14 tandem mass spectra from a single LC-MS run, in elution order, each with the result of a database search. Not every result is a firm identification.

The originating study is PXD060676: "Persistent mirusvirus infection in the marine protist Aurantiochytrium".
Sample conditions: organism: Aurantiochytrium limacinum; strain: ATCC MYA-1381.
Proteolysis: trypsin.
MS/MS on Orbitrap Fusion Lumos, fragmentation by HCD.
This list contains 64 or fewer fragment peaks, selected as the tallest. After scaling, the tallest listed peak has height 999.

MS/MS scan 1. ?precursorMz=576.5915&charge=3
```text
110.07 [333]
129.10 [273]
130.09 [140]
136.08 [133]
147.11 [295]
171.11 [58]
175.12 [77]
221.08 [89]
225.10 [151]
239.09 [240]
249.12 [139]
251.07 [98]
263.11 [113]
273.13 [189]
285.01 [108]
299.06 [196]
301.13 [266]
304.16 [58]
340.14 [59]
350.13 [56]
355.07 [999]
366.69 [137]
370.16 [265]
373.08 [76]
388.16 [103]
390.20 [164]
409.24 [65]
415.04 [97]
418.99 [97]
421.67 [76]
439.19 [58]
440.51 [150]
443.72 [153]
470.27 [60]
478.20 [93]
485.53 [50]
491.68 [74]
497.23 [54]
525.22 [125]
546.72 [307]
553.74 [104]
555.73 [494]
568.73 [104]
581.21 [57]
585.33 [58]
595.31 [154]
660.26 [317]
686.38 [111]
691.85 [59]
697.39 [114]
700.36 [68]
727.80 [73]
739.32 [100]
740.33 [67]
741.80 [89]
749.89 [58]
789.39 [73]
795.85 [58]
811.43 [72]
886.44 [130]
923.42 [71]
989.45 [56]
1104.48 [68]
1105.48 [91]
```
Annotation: 110.07 Imm-H; 660.26 b12++; 147.11 y1; 129.10 y1-H2O; 301.13 b2; 370.16 b6++; 273.13 a2; 595.31 y5; 443.72 y8++; 130.09 y1-NH3; 366.69 y6++; 136.08 Imm-Y; 886.44 y8; 525.22 b4; 263.11 b4++; 388.16 b3; 739.32 b6; 478.20 int(PGHAD); 1105.48 y10 isotope; 741.80 b13++; 421.67 b7++; 789.39 y7; 1104.48 y10; 409.24 y3; 795.85 y14++; 439.19 int(SHVD); 989.45 y9; 350.13 int(ADY)
Ranked matches: {"HYSHVDCPGHADYVK": "near certain, 99%"}

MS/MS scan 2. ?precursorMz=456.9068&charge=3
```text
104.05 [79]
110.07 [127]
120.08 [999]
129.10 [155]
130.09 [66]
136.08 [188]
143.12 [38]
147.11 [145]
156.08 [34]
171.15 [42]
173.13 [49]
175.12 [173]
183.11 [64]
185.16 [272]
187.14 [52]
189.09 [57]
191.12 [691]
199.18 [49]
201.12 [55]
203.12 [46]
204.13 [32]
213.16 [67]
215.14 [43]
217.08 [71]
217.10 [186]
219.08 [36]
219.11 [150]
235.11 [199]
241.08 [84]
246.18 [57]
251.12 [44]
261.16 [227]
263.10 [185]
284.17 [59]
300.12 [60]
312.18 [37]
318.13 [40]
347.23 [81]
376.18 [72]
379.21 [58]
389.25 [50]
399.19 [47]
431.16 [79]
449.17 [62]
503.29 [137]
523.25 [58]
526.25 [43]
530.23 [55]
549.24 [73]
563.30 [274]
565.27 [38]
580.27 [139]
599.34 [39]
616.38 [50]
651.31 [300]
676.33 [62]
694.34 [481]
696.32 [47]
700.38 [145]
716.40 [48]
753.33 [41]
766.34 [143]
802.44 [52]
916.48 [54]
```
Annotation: 185.16 a2; 175.12 y1; 503.29 y4; 110.07 Imm-H; 213.16 b2; 916.48 y8; 802.44 y7; 389.25 y3; 616.38 y5; 753.33 b7
Ranked matches: {"VICHNGEINTLR": "very likely, 90%"}

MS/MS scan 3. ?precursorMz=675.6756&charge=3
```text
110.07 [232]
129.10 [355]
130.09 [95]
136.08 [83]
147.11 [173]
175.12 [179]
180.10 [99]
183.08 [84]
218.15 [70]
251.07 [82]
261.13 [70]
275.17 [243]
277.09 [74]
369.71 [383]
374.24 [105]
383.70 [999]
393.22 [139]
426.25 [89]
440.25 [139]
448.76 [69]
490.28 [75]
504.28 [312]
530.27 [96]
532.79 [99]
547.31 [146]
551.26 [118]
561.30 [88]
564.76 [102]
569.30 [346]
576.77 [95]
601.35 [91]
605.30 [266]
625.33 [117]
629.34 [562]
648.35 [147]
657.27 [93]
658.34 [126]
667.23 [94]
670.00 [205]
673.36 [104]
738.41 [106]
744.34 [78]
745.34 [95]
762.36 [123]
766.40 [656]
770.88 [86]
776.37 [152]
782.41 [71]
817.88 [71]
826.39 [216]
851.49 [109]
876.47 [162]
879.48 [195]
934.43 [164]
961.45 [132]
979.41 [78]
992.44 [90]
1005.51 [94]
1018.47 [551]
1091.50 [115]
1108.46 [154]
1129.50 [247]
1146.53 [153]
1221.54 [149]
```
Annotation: 383.70 b6++; 766.40 b6; 629.34 b5; 1018.47 y11; 129.10 y1-H2O; 504.28 b8++; 1129.50 y12-NH3; 275.17 y3; 110.07 Imm-H; 826.39 b15++; 670.00 prec-NH3+++; 879.48 b7; 147.11 y1; 1146.53 y12; 776.37 y8; 440.25 b7++; 961.45 y10; 762.36 b14++; 625.33 b11++; 851.49 a7; 738.41 a6; 374.24 y4; 673.36 y7; 532.79 b9++; 530.27 b4; 130.09 y1-NH3; 601.35 a5; 561.30 b10++; 817.88 b15-NH3++; 218.15 y2
Ranked matches: {"MREIVHIQGGQCGNQVGAK": "near certain, 99%"}

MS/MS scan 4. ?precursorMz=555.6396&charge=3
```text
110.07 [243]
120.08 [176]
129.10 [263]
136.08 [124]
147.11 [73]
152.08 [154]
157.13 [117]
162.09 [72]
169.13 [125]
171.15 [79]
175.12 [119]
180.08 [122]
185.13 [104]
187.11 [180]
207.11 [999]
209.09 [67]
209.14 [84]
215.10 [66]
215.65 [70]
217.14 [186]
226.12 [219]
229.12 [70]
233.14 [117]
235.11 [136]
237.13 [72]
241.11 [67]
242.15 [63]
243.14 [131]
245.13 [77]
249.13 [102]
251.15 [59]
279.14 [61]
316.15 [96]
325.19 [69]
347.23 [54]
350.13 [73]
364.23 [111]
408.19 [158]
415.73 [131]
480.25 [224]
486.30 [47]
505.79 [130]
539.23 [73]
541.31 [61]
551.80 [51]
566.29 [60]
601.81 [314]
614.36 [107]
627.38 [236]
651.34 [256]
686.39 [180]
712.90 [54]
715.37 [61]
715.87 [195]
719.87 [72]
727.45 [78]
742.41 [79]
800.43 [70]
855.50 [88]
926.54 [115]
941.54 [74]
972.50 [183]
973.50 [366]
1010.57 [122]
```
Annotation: 601.81 y11++; 651.34 y12++; 110.07 Imm-H; 480.25 y13+++; 415.73 y7++; 175.12 y1; 364.23 b3; 719.87 y13++; 215.65 y3++; 566.29 y10++
Ranked matches: {"LLHVAVSDVADDVRR": "very likely, 95%"}

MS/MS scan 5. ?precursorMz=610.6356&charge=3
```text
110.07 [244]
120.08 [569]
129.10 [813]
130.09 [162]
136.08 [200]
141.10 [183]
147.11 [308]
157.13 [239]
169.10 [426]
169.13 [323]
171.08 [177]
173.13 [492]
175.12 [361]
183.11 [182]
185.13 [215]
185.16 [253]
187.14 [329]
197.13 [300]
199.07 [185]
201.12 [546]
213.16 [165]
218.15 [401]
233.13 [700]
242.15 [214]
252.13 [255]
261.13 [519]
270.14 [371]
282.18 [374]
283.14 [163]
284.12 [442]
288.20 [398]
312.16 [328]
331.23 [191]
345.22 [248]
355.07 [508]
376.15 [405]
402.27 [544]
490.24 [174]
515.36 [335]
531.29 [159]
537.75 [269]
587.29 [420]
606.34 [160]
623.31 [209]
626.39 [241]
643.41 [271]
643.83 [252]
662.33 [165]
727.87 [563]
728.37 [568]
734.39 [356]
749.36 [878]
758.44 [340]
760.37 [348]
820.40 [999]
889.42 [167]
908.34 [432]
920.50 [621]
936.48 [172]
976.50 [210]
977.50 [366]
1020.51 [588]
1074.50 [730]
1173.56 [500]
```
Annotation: 1074.50 y9; 233.13 a2; 728.37 y13++ isotope; 727.87 y13++; 261.13 b2; 1173.56 y10; 284.12 int(DPA); 587.29 y10++; 376.15 b3; 282.18 int(PAI); 175.12 y1; 760.37 y6; 312.16 b3-CH4SO; 197.13 b2-CH4SO; 537.75 y9++; 643.83 y11++; 345.22 y3; 110.07 Imm-H; 623.31 y5; 136.08 Imm-Y; 889.42 y7
Ranked matches: {"M(ox)LDPAIVGQEHYDVAR": "near certain, 99%"}

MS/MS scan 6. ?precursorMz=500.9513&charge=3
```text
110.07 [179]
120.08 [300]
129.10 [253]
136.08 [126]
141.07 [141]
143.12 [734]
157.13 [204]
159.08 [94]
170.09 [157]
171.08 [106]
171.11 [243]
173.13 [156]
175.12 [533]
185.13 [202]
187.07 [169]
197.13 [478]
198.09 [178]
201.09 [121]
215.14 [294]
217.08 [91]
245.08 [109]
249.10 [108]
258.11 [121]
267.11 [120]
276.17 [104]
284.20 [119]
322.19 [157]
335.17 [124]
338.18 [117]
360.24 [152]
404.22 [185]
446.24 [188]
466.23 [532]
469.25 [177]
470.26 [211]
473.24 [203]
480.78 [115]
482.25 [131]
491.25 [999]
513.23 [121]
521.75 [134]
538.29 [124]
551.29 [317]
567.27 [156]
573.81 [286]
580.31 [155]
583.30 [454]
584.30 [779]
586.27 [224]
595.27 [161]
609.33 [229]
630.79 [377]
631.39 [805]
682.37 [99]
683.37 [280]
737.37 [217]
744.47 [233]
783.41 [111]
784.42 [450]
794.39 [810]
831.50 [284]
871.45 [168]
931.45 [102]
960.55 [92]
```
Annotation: 631.39 y6; 143.12 a2; 175.12 y1; 573.81 y11++; 831.50 y8; 171.11 b2; 744.47 y7; 609.33 y12++; 360.24 y3; 538.29 y10++; 258.11 int(AAD); 284.20 b3; 480.78 y9++; 960.55 y9
Ranked matches: {"GILAADESIGTIGKR": "near certain, 99%"}

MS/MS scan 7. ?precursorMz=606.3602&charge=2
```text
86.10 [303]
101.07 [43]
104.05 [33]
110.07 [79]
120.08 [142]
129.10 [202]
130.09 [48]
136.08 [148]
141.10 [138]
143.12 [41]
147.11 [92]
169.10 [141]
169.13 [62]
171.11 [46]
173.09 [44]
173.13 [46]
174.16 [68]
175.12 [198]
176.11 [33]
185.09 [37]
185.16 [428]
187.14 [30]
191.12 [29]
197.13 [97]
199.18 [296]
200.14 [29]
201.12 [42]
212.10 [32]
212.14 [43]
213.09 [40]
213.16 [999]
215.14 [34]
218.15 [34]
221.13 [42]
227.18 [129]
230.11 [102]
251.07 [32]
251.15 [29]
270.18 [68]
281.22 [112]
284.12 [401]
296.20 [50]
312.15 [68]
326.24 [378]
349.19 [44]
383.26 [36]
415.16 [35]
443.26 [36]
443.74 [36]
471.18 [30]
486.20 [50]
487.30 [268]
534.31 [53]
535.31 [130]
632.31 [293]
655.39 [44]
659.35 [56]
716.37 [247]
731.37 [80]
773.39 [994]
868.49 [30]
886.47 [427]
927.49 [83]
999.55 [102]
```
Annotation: 213.16 b2; 773.39 y9; 185.16 a2; 886.47 y10; 326.24 b3; 86.10 Imm-L/I; 199.18 int(LL-CO); 487.30 y5; 716.37 y8; 175.12 y1; 227.18 int(LL); 999.55 y11; 659.35 y7; 171.11 int(IG); 143.12 int(IG-CO); 443.74 y10++
Ranked matches: {"VLLIGGGDGGVVR": "near certain, 99%"}

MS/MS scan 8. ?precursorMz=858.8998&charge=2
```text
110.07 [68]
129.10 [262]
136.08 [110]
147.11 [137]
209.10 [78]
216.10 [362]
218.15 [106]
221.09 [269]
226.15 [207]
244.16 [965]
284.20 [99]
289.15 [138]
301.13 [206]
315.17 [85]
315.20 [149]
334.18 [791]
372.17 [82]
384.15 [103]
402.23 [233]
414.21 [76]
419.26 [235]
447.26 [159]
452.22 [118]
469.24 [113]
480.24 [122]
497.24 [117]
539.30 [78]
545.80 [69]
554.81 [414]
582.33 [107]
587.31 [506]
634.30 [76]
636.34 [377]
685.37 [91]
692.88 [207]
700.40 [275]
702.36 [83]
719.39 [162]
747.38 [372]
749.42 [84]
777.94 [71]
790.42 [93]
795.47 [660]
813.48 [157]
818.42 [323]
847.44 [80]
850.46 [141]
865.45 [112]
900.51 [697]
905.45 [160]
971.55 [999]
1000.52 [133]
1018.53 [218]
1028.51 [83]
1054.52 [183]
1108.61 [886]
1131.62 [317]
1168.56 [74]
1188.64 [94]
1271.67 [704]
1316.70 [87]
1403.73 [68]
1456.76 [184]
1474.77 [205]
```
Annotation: 216.10 b2; 129.10 y1-H2O; 1054.52 y9; 147.11 y1; 480.24 y4; 136.08 Imm-Y; 218.15 y2; 315.17 b3; 1168.56 y10
Ranked matches: {"SQVSM(ox)NPYNTVFDAK": "very likely, 90%"}

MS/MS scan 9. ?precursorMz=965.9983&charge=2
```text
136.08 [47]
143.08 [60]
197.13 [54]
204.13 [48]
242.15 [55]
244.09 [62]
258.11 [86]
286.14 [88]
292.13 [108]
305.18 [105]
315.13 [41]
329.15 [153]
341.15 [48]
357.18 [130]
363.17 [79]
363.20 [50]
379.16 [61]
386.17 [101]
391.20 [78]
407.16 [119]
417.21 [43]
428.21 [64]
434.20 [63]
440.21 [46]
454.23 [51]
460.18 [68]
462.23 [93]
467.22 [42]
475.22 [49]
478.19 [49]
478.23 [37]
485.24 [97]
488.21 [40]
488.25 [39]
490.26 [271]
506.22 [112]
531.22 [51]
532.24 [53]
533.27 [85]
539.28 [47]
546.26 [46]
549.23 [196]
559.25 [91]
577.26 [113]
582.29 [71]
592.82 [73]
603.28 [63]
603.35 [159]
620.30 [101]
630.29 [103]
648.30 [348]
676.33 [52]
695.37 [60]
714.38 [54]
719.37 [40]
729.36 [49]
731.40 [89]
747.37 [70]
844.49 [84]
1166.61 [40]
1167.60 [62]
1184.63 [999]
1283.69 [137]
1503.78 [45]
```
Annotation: 1184.63 y11; 648.30 b7; 490.26 y5; 603.35 y6; 1283.69 y12; 357.18 b4; 407.16 int(DAGY); 292.13 int(AGY); 305.18 y3; 630.29 b7-H2O; 620.30 a7; 485.24 b6; 731.40 y7; 286.14 int(AVD); 844.49 y8; 391.20 int(AGYV); 592.82 y11++; 582.29 int(PNELQ); 747.37 b8; 428.21 b5; 1167.60 y11-NH3; 244.09 int(NE); 695.37 int(PNELQI); 143.08 b2; 242.15 b3; 714.38 y7-NH3; 197.13 int(VP); 454.23 int(PNEL); 729.36 b8-H2O; 204.13 y2; 341.15 int(PNE); 136.08 Imm-Y; 440.21 int(VPNE); 1503.78 y14; 417.21 int(GYVP); 467.22 b6-H2O; 719.37 a8; 1166.61 y11-H2O
Ranked matches: {"AAVDAGYVPNELQIGQTGK": "near certain, 99%"}

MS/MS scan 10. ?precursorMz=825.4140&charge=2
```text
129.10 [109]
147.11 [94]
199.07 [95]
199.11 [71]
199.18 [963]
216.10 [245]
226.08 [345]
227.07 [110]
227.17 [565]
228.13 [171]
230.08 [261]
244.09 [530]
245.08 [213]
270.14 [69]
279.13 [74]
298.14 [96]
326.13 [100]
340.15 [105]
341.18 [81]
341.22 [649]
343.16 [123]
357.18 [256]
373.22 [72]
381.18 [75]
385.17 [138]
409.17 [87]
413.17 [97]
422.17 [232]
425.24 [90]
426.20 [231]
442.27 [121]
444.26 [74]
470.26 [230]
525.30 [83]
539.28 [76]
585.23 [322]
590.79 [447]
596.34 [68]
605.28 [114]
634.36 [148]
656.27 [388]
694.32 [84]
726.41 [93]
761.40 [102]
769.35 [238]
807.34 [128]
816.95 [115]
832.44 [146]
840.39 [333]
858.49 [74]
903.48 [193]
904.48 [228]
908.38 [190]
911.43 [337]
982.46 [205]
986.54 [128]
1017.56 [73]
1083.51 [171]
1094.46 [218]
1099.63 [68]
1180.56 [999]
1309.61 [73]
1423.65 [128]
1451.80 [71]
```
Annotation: 1180.56 y12; 199.18 a2; 341.22 b3; 227.17 b2; 244.09 int(NE); 590.79 y12++; 656.27 y6; 226.08 int(NE-H2O); 911.43 y9; 840.39 y8; 585.23 y5; 357.18 int(INE); 216.10 int(NE-CO); 769.35 y7; 422.17 y4; 470.26 b4; 982.46 y10; 1083.51 y11; 228.13 int(IN); 1423.65 y14; 442.27 a4; 129.10 y1-H2O; 147.11 y1; 525.30 int(PTAAAL); 341.18 int(PTAA); 1309.61 y13; 199.11 int(PT); 270.14 int(PTA)
Ranked matches: {"IINEPTAAALAYGCDK": "near certain, 99%"}

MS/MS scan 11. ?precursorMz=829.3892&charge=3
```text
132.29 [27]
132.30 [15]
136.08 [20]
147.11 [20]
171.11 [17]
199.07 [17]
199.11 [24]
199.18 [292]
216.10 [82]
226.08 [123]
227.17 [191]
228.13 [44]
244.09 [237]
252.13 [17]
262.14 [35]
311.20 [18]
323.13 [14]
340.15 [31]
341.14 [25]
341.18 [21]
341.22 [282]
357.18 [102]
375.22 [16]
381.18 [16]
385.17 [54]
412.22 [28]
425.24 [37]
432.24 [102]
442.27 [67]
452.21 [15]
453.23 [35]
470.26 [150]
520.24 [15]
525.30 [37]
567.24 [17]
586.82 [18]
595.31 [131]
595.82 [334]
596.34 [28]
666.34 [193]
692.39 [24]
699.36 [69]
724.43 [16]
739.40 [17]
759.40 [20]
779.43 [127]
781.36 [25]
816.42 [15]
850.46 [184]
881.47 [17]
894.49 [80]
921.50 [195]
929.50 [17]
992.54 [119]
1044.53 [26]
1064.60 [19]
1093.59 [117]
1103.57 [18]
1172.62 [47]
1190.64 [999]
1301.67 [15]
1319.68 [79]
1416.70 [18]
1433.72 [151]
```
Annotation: 894.49 y8; 781.36 b7; 147.11 y1; 136.08 Imm-Y; 1064.60 y10
Ranked matches: {"MVHNGIEYSDM(ox)EGIGEAYTILK": "toss-up, 60%", "another sequence or form": "toss-up, 40%"}

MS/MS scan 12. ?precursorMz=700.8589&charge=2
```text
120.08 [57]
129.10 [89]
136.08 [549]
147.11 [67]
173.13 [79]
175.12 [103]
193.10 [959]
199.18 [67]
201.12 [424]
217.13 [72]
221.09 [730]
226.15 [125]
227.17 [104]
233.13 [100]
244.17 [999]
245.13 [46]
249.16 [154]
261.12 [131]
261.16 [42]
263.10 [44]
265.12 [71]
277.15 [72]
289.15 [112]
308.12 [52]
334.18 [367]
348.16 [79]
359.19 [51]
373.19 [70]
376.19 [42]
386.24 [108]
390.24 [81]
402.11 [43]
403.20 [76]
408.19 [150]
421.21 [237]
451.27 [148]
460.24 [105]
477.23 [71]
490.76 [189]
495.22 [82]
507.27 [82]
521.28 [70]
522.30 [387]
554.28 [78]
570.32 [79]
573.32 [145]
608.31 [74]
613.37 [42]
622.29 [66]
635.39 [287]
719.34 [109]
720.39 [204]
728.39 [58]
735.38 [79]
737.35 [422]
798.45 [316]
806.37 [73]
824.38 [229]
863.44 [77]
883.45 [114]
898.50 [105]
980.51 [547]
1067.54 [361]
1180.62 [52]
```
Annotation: 244.17 y2; 193.10 a2; 221.09 b2; 136.08 Imm-Y; 980.51 y8; 201.12 int(IS); 737.35 int(PYFLTD); 334.18 b3; 1067.54 y9; 421.21 b4; 720.39 y6; 490.76 y8++; 249.16 int(YI-CO); 408.19 int(PYF); 573.32 y5; 261.12 int(PY); 226.15 y2-H2O; 883.45 y7; 460.24 y4; 233.13 int(PY-CO); 129.10 y1-H2O; 495.22 int(SPYF); 348.16 int(SPY); 173.13 int(IS-CO); 403.20 b4-H2O; 277.15 int(YI); 477.23 int(FLTD); 521.28 int(PYFL); 147.11 y1; 120.08 Imm-F; 1180.62 y10; 359.19 y3; 261.16 int(FL)
Ranked matches: {"GYISPYFLTDPK": "near certain, 99%"}

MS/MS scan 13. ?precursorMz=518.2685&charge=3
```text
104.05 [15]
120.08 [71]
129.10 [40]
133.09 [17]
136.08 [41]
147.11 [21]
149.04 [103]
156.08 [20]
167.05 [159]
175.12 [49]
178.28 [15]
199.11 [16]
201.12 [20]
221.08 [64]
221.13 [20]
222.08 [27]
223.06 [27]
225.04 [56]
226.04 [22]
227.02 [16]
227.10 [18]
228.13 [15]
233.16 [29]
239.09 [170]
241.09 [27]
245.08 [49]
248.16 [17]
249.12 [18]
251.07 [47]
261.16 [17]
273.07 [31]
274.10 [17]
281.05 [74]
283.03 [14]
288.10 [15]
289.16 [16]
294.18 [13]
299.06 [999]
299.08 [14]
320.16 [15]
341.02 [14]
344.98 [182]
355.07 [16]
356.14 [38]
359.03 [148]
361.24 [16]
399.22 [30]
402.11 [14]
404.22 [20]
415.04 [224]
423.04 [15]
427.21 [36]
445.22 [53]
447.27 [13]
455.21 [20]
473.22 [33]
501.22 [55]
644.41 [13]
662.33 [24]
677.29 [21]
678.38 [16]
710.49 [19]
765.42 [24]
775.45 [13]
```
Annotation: 120.08 Imm-F; 129.10 y1-H2O; 765.42 y7; 147.11 y1; 221.13 a2; 249.12 b2; 248.16 y2; 678.38 y6; 361.24 y3; 320.16 b3; 104.05 Imm-M
Ranked matches: {"TFAPEEISSMVLTK": "very likely, 90%"}

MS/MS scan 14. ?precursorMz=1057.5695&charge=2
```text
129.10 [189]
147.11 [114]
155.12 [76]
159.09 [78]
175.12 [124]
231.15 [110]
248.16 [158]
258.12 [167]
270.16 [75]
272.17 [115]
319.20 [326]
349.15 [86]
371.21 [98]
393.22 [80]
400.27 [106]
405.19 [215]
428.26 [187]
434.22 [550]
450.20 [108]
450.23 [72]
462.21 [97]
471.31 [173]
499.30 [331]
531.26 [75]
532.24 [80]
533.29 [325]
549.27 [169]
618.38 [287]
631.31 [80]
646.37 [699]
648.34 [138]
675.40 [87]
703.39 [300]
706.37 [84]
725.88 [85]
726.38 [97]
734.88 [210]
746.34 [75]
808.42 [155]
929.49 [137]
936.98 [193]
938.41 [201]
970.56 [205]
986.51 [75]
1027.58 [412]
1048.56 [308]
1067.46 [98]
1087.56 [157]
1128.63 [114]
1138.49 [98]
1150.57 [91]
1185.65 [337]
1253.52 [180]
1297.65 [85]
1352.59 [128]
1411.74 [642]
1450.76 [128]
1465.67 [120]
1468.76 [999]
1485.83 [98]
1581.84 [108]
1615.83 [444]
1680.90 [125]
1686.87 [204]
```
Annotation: 1468.76 b14; 646.37 b5; 1411.74 y14; 434.22 y4; 1615.83 y16; 1027.58 y10; 1185.65 y12; 499.30 b4; 319.20 y3; 533.29 y5; 1048.56 prec-H2O++; 703.39 b6; 618.38 a5; 405.19 int(WAF); 734.88 b14++; 970.56 y9; 1686.87 y17; 936.98 y18++; 129.10 y1-H2O; 428.26 b3; 471.31 a4; 258.12 int(WA); 248.16 y2; 1087.56 b10; 808.42 y16++; 929.49 b8; 1450.76 b14-H2O; 1680.90 b16; 1128.63 y11; 147.11 y1; 1581.84 b15; 400.27 a3; 371.21 int(IWA); 726.38 b14-H2O++ isotope; 462.21 int(WAFG); 675.40 a6; 725.88 b14-H2O++; 706.37 y14++; 159.09 Imm-W; 986.51 b9
Ranked matches: {"KIWAFGPEGTGPNLLVDATK": "near certain, 99%"}